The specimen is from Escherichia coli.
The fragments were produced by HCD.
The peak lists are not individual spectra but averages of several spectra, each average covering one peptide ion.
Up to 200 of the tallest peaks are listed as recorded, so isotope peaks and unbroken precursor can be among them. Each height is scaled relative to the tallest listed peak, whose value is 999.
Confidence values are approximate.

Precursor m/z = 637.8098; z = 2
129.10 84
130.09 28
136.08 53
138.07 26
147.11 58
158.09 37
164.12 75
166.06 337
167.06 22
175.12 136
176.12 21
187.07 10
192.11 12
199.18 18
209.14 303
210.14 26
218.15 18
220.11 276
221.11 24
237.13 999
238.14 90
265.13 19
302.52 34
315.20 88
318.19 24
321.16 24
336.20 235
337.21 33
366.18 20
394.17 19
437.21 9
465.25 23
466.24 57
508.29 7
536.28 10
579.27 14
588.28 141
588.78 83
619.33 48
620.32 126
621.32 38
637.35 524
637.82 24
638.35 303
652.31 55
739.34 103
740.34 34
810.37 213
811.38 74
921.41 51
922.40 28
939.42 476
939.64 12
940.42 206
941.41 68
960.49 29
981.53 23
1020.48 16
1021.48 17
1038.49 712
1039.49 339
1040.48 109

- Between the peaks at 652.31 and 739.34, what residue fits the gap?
  A gap of 87.03 fits serine (S), residue mass 87.03.

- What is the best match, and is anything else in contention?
  VHVEASGEQYR 99%

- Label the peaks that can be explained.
  237.13 -> b(2), 1038.49 -> y(9), 939.42 -> y(8), 1039.49 -> y(9) iso1, 209.14 -> a(2), 336.20 -> b(3), 810.37 -> y(7), 940.42 -> y(8) iso1, 588.28 -> y(10)++, 175.12 -> y(1), 1040.48 -> y(9) iso2, 739.34 -> y(6), 238.14 -> b(2) iso1, 588.78 -> y(10)++ iso1, 811.38 -> y(7) iso1, 941.41 -> y(8) iso2, 466.24 -> y(3), 652.31 -> y(5), 136.08 -> Imm-Y, 921.41 -> y(8)-H2O, 158.09 -> y(1)-NH3, 740.34 -> y(6) iso1, 337.21 -> b(3) iso1, 922.40 -> y(8)-H2O iso1, 210.14 -> a(2) iso1, 318.19 -> b(3)-H2O, 321.16 -> y(2)-NH3, 637.82 -> precursor++, 465.25 -> b(4), 176.12 -> y(1) iso1, 366.18 -> internal HVE, 1021.48 -> y(9)-H2O iso1, 1020.48 -> y(9)-H2O, 579.27 -> y(10)-H2O++, 187.07 -> internal GE, 536.28 -> b(5), 437.21 -> internal HVEA, 508.29 -> a(5)

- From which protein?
  ATP-dependent 6-phosphofructokinase isozyme 2 (pfkB, P06999), residues 95 to 105.

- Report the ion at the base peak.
  Assignment for m/z 237.13: b(2), i.e. the first 2 residues (VH), charge 1+.